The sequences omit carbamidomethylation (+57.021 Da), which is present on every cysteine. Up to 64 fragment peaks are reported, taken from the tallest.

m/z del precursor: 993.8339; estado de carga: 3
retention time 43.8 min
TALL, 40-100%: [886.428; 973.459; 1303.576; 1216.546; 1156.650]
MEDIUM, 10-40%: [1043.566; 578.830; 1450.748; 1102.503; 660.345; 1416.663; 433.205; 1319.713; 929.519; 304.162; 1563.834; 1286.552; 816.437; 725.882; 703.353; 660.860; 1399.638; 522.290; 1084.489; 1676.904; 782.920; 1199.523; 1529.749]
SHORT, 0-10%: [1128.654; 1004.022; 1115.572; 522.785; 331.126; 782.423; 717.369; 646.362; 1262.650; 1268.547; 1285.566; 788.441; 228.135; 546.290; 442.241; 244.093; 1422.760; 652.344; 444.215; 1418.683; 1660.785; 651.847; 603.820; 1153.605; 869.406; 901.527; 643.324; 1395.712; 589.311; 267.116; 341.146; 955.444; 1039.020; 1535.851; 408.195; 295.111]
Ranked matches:
  REGVFNLLNIYMLLSNESPENIEER, confident
PTMs: none
Calculated mass: 2978.4808 Da
Error: -0.3 ppm
Bond coverage: 18 of 24
From protein: Tryptophan--tRNA ligase (trpS, A0ABD6QVY2)
Location: 250-274
Assigned peaks: internal NL (228.14), internal NE (244.09), internal YM-CO (267.12), internal YM (295.11), y2 (304.16), internal SNE (331.13), internal PEN (341.15), internal IYM (408.20), y3 (433.21), b4 (442.24), b9++ (522.29), y4 (546.29), b10++ (578.83), b5 (589.31), b11-NH3++ (651.85), b11-NH3++ M+1 (652.34), b6 (703.35), b12-NH3++ (717.37), b12++ (725.88), b13++ (782.42), b13++ M+1 (782.92), a7 (788.44), b7 (816.44), y7-NH3 (869.41), y7 (886.43), a8 (901.53), b8 (929.52), y8-H2O (955.44), y8 (973.46), b17++ (1004.02), b18-NH3++ (1039.02), b9 (1043.57), y9-H2O (1084.49), y9 (1102.50), a10 (1128.65), b10 (1156.65), y10-NH3 (1199.52), y10 (1216.55), y11-H2O (1285.57), y11-NH3 (1286.55), y11 (1303.58), b11 (1319.71), y12-NH3 (1399.64), y12 (1416.66), a12 (1422.76), b12 (1450.75), y13 (1529.75), a13 (1535.85), b13 (1563.83), y14 (1660.79)

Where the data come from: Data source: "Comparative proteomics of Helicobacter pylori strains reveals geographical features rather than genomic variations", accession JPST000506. Experimental condition: organism: Helicobacter pylori. The proteins were cleaved with trypsin.